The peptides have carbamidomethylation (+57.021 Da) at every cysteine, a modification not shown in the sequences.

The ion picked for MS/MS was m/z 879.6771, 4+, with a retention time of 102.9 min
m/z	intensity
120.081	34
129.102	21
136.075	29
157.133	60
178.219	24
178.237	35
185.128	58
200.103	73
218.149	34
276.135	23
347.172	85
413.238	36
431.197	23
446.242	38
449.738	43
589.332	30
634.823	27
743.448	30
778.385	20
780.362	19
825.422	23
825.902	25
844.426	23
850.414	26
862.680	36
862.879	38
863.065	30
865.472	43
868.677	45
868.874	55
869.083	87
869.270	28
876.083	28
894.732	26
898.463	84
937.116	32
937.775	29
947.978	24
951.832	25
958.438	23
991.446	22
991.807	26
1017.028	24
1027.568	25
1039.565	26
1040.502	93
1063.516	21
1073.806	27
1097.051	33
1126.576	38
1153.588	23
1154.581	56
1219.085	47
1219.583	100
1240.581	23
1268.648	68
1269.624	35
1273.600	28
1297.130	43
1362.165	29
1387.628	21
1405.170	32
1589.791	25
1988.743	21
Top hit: ALIDMYSEGVEDLGEMIMHLPLCPPDQKDAK
Confidence: 90%
Next best: -
Chemical formula: C152H243N37O50S4; Precursor mass error: +8.5 ppm; Explained intensity: 42%; Cleavages seen: 13 of 30; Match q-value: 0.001; Precursor neutral mass: 3514.679 Da
Peak assignments: 218.149 y2, 589.332 y5, 898.463 y8, 449.738 y8++, 1268.648 y11, 634.823 y11++, 825.422 y14++, 1040.502 y18++, 1097.051 y19++, 1154.581 y20++, 1219.085 y21++, 1297.130 y23++, 1405.170 y25++, 937.116 y25+++, 185.128 b2, 413.238 b4, 129.102 y1-H2O, 1153.588 y10-H2O, 157.133 a2, 431.197 LGEM internal, 136.075 imm(Y), 1219.583 y21++ iso1

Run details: Proteolytic enzyme: trypsin. Instrument: Orbitrap Fusion Lumos; fragmentation: HCD.